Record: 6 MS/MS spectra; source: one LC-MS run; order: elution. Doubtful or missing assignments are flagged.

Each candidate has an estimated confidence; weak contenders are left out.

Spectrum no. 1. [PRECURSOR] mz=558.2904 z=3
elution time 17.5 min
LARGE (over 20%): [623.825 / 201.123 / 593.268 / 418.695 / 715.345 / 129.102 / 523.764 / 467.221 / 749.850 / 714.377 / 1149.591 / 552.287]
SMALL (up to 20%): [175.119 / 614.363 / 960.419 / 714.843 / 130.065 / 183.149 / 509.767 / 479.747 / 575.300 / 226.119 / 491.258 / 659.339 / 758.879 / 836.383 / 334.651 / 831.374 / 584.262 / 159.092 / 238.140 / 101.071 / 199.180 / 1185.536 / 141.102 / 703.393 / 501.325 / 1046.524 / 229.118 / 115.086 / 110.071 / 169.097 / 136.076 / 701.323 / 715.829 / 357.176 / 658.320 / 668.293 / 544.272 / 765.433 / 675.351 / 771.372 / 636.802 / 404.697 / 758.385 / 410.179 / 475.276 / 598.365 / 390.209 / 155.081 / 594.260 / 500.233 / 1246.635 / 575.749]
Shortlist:
* LLSRDEPWAESGRR as its M+1 isotope	leaning, 75%
* something else	doubtful, 25%
Precursor neutral mass: 1671.849 Da (M+1 peak)
Fragment annotation:
- y10-NH3++, 593.268
- b6, 714.377
- parent-NH3+++, 552.287
- y1, 175.119
- y8++, 479.747
- immonium W, 159.092
- y4++, 238.140
- a2, 199.180
- y10-NH3, 1185.536
- y6-NH3, 658.320
- y9++, 544.272
- y6, 675.351
- y13-NH3++, 771.372
- y4, 475.276

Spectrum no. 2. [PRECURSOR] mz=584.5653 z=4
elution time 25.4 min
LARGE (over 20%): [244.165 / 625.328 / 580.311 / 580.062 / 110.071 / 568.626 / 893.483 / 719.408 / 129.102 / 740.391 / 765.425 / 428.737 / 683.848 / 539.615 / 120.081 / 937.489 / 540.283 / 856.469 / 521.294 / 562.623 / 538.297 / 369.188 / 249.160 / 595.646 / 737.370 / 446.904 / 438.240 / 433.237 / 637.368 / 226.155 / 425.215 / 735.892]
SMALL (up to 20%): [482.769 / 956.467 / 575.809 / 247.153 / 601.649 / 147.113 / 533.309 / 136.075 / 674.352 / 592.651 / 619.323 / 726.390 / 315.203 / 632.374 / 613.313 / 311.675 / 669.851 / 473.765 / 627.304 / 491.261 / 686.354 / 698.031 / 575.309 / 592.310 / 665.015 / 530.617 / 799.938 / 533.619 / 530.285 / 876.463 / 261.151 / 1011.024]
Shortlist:
* VRQHTDKVDC(+71.04)LLHSVAFAPK	leaning, 75%
* something else	doubtful, 25%
Precursor neutral mass: 2334.232 Da
Fragment annotation:
- y2, 244.165
- b16+++, 625.328
- parent-NH3++++, 580.311
- parent-H2O++++, 580.062
- immonium H, 110.071
- b14+++, 568.626
- y7, 719.408
- y1-H2O, 129.102
- b12++, 740.391
- y8++, 428.737
- b11++, 683.848
- b13+++, 539.615
- b2-NH3++, 120.081
- b16++, 937.489
- b9++, 540.283
- y8, 856.469
- b4, 521.294
- b6++, 369.188
- b6, 737.370
- b7++, 433.237
- y2-H2O, 226.155
- y13++, 735.892
- b8++, 482.769
- b15+++, 601.649
- y1, 147.113
- y5, 533.309
- b17+++, 674.352
- y3, 315.203
- y6, 632.374
- b5++, 311.675
- b8-H2O++, 473.765
- b10++, 627.304
- y12++, 686.354
- b18+++, 698.031
- y14++, 799.938
- b4++, 261.151
- b17++, 1011.024

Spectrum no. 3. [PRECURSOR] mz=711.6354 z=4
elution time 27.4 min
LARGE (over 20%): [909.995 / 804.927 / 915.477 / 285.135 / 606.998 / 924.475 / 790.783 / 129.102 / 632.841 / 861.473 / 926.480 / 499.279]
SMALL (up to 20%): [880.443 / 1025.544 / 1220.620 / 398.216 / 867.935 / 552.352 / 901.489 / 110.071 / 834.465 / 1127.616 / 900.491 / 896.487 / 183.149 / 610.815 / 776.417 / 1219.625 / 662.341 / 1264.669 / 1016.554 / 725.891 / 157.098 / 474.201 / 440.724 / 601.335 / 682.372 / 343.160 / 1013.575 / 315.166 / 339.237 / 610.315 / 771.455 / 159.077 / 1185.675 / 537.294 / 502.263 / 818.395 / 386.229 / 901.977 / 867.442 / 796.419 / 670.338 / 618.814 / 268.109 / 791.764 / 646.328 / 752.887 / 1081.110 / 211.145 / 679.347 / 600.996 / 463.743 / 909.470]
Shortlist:
* VGN(+0.98)AMPLKNVPLGTSVHNIEIRPGSGGK	fairly confident, 95%
Chemical formula: C123H207N37O38S
Precursor error: +0.1 ppm
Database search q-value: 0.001
Precursor neutral mass: 2842.512 Da
Fragment annotation:
- y18++, 909.995
- y16++, 804.927
- y27+++, 915.477
- y18+++, 606.998
- y23+++, 790.783
- a2, 129.102
- y12++, 632.841
- y17++, 861.473
- b9, 926.480
- b10, 1025.544
- RPGS internal, 398.216
- PLKNV internal, 552.352
- y18-NH3++, 901.489
- immonium H, 110.071
- y24+++, 834.465
- y11, 1127.616
- y9, 900.491
- y26+++, 896.487
- PL-CO internal, 183.149
- y15++, 776.417
- y12, 1264.669
- y20++, 1016.554
- y14++, 725.891
- b2, 157.098
- b5, 474.201
- y13++, 682.372
- b4, 343.160
- y10, 1013.575
- a4, 315.166
- PLK internal, 339.237
- y8, 771.455
- GT internal, 159.077
- y23++, 1185.675
- y6, 502.263
- y8++, 386.229
- y16-NH3++, 796.419
- PL internal, 211.145
- b9++, 463.743

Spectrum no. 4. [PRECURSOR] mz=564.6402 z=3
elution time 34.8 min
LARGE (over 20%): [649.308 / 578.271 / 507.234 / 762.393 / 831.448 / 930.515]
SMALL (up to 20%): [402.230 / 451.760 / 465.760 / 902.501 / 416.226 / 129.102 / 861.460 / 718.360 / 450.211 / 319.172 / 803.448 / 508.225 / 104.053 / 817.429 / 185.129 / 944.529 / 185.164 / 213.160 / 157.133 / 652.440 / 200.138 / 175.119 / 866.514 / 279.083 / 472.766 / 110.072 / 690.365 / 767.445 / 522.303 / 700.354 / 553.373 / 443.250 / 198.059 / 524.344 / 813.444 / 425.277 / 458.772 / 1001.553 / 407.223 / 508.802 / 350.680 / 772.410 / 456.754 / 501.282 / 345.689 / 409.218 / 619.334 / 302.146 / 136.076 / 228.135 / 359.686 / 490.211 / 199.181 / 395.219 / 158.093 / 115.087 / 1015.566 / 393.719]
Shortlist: no confident match
Precursor neutral mass: 1690.899 Da

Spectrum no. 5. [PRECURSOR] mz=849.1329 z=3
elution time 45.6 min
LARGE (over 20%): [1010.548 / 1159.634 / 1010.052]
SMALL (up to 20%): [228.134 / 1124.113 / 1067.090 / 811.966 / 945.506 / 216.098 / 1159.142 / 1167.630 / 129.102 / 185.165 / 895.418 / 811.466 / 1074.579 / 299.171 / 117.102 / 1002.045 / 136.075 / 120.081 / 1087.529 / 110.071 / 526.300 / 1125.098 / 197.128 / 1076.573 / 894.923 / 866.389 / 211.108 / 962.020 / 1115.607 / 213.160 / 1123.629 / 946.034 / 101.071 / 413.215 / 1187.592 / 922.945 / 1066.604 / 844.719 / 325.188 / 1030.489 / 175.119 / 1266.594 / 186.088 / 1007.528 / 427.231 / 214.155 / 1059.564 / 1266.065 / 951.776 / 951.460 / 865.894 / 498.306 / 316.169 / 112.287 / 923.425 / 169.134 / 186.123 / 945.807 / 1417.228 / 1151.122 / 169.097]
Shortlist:
* VQANLPN(+0.98)ADYLLRPGMFIIATAR	leaning, 75%
* VQANLPNADYLLRPGMFIIATAR as its M+1 isotope	doubtful, 15%
The extra dalton could be deamidation or an isotope peak.
Precursor neutral mass: 2544.377 Da
Fragment annotation, taking the likeliest candidate:
- y18++, 1010.548
- y21++, 1159.634
- b2, 228.134
- y20++, 1124.113
- y19++, 1067.090
- y14++ isotope, 811.966
- y14++, 811.466
- b3, 299.171
- y18-NH3++, 1002.045
- immonium Y, 136.075
- immonium F, 120.081
- b5, 526.300
- y10, 1076.573
- b2-NH3, 211.108
- y17++, 962.020
- y20-NH3++, 1115.607
- immonium Q, 101.071
- b4, 413.215
- NLP internal, 325.188
- y1, 175.119
- AN internal, 186.088
- QANL internal, 427.231
- y10-NH3, 1059.564
- a5, 498.306
- y21-NH3++, 1151.122

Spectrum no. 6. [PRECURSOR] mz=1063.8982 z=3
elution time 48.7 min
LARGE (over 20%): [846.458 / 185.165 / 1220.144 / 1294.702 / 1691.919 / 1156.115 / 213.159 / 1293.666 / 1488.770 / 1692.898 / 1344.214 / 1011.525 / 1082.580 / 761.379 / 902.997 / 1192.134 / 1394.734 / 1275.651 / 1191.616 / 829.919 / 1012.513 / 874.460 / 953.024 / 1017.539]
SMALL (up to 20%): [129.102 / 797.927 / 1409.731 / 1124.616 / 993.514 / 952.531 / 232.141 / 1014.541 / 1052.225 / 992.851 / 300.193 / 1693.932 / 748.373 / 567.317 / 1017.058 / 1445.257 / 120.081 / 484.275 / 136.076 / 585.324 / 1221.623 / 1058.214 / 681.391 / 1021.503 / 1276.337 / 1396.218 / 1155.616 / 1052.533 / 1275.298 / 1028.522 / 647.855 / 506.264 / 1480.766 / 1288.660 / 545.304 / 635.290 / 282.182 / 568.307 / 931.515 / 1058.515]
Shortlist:
* IVSTTTFGAFMEVLPGKDGLIHISELAEGR as its M+1 isotope	confident, 99%
Chemical formula: C143H230N36O44S
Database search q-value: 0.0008
Precursor neutral mass: 3188.673 Da (M+1 peak)
Fragment annotation:
- y16++, 846.458
- a2, 185.165
- y23++, 1220.144
- y12, 1294.702
- y16, 1691.919
- y21++, 1156.115
- b2, 213.159
- y24++, 1293.666
- y28++, 1488.770
- y25++, 1344.214
- y9, 1011.525
- y20++, 1082.580
- y7, 761.379
- y17++, 902.997
- y26++, 1394.734
- y22++, 1191.616
- y8, 874.460
- y15++, 797.927
- y13, 1409.731
- y10, 1124.616
- y9-H2O, 993.514
- y18++, 952.531
- y2, 232.141
- b3, 300.193
- y19++, 1017.058
- y27++, 1445.257
- immonium F, 120.081
- b5-H2O, 484.275
- b6-H2O, 585.324
- y12++, 647.855
- y9++, 506.264
- y5, 545.304
- b3-H2O, 282.182
- PGKDGL internal, 568.307

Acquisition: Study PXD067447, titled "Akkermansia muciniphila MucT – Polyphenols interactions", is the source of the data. Source organism: Akkermansia muciniphila ATCC BAA-835. Sample details: strain: MucT (ATCC BAA-835); material: cells; medium: basal medium; treatment: vehicle control; time: 12 h. Proteins were digested with trypsin. MS instrument: Orbitrap Exploris 480 | fragmentation: HCD.